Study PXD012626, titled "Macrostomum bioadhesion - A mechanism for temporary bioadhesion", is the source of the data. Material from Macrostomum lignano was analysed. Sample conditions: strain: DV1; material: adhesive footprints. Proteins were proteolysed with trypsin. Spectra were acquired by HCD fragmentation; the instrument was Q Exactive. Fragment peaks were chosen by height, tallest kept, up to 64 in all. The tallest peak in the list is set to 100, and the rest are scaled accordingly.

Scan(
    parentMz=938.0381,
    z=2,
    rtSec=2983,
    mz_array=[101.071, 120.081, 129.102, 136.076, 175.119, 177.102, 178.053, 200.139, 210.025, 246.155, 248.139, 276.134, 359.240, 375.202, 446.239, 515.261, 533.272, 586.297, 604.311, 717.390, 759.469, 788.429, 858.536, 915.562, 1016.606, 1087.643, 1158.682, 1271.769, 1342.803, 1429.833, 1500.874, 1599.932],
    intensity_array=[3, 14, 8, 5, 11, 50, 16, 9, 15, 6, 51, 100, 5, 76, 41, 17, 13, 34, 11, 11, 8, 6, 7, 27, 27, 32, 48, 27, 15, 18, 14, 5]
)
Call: (cam)-FAVASAIAATGVTSLVLAR (75%)
Measured neutral mass: 1874.062 Da
Peak assignments: 120.081 is immonium F | 175.119 is y1 | 177.102 is a1 | 246.155 is y2 | 248.139 is a2 | 276.134 is b2 | 359.240 is y3 | 375.202 is b3 | 446.239 is b4 | 515.261 is b5-H2O | 533.272 is b5 | 586.297 is b6-H2O | 604.311 is b6 | 717.390 is b7 | 759.469 is y7 | 788.429 is b8 | 858.536 is y8 | 915.562 is y9 | 1016.606 is y10 | 1087.643 is y11 | 1158.682 is y12 | 1271.769 is y13 | 1342.803 is y14 | 1429.833 is y15 | 1500.874 is y16 | 1599.932 is y17